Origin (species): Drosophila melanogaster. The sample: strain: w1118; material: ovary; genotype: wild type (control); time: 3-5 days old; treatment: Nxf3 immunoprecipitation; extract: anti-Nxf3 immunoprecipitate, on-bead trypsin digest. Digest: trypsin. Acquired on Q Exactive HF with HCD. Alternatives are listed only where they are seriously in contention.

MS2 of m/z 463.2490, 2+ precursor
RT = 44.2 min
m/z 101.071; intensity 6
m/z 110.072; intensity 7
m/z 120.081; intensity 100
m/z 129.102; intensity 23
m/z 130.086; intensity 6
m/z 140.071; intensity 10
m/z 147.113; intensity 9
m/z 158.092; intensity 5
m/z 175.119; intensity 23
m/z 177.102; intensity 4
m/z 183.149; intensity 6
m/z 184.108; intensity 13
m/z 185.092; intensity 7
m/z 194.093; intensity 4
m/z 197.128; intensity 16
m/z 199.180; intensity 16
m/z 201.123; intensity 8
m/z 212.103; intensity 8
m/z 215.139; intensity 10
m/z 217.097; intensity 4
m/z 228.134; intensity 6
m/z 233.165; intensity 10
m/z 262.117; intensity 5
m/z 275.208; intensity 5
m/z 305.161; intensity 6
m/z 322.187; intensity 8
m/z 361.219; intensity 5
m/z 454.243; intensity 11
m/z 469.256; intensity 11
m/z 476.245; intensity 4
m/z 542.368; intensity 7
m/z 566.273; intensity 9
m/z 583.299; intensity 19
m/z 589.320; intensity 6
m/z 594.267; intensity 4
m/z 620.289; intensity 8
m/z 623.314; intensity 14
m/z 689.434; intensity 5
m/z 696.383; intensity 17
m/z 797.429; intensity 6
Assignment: QTLNFFR
Confidence in the match: 0.99
Modifications: none
Molecular formula: C43H64N12O11
Mass error: +1.8 ppm
Neutral mass: 924.483 Da
Ions assigned:
* 175.119 = y1
* 322.187 = y2
* 469.256 = y3
* 583.299 = y4
* 696.383 = y5
* 797.429 = y6
* 158.092 = y1-NH3
* 305.161 = y2-NH3
* 566.273 = y4-NH3
* 212.103 = b2-H2O
* 101.071 = a1
* 454.243 = precursor-H2O++
* 197.128 = int. TL-H2O
* 215.139 = int. TL
* 228.134 = int. LN
* 262.117 = int. NF
* 120.081 = F immonium